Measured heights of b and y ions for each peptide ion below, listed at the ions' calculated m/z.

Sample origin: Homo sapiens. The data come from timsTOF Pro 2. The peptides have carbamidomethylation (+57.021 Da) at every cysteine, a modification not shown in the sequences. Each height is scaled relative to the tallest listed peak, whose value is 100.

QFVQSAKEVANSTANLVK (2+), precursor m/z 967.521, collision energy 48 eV
375.203   61 <b3>
473.308   100 <y4>
544.345   88 <y5>
645.393   70 <y6>
732.425   78 <y7>
917.505   53 <y9>
918.468   35 <b8>
1016.573   37 <y10>
1017.536   39 <b9>
1145.616   46 <y11>
1273.711   51 <y12>

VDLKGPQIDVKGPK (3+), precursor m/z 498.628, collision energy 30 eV
215.103   36 <b2>
244.166   25 <y2>
301.187   78 <y3>
322.192   52 <y6 2+>
429.282   25 <y4>
456.282   7 <b4>
491.290   60 <y9 2+>
513.303   40 <b5>
519.801   50 <y10 2+>
528.350   24 <y5>
583.848   86 <y11 2+>
640.390   40 <y12 2+>
643.377   48 <y6>
697.904   100 <y13 2+>
738.414   41 <b7>
756.461   57 <y7>
851.499   3 <b8>
884.520   7 <y8>
966.525   3 <b9>
981.573   27 <y9>
1038.594   54 <y10>

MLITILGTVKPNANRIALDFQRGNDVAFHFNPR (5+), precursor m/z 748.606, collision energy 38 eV
245.132   100 <b2>
386.215   92 <y3>
459.264   24 <b4>
533.283   95 <y4>
572.348   74 <b5>
1194.109   76 <y20 2+>

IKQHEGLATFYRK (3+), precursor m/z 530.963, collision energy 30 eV
233.642   85 <y3 2+>
347.188   78 <b6 2+>
357.700   52 <y5 2+>
403.730   61 <b7 2+>
439.248   38 <b8 2+>
466.277   47 <y3>
489.772   51 <b9 2+>
507.304   42 <b4>
611.322   91 <y10 2+>
613.346   45 <y4>
636.346   54 <b5>
675.352   73 <y11 2+>
693.368   53 <b6>
714.393   100 <y5>
739.399   15 <y12 2+>
785.430   79 <y6>
806.452   71 <b7>
877.489   30 <b8>
898.515   86 <y7>
955.536   15 <y8>
978.537   72 <b9>
1084.579   33 <y9>
1221.637   33 <y10>

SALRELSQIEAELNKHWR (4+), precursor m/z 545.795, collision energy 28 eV
335.698   43 <b6 2+>
361.198   36 <y2>
379.214   62 <b7 2+>
427.243   16 <y6 2+>
443.243   38 <b8 2+>
491.764   80 <y7 2+>
498.257   43 <y3>
527.283   100 <y8 2+>
557.304   17 <b5>
591.804   69 <y9 2+>
626.352   24 <y4>
648.346   16 <y10 2+>
670.388   39 <b6>
712.376   54 <y11 2+>
740.395   26 <y5>
757.420   37 <b7>
853.479   15 <y6>
885.479   37 <b8>
982.522   34 <y7>
998.563   29 <b9>
1053.559   33 <y8>
1182.601   7 <y9>

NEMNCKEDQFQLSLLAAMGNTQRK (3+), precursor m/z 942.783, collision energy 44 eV
375.133   40 <b3>
389.155   100 <b6 2+>
489.176   54 <b4>
532.320   53 <y4>
601.837   58 <y11 2+>
645.353   37 <y12 2+>
646.363   50 <y5>
649.207   57 <b5>
703.385   79 <y6>
712.782   48 <b11 2+>
769.324   92 <b12 2+>
812.840   59 <b13 2+>
834.425   39 <y7>
905.462   34 <y8>
906.344   77 <b7>
961.002   72 <y17 2+>
961.443   57 <b16 2+>
976.499   52 <y9>
1021.371   37 <b8>
1089.570   40 <y19 2+>
1089.583   41 <y10>
1149.430   29 <b9>
1169.586   57 <y20 2+>
1202.667   31 <y11>
1226.607   23 <y21 2+>
1262.567   32 <b22 2+>
1289.699   35 <y12>
1292.127   38 <y22 2+>
1296.498   16 <b10>
1537.641   58 <b12>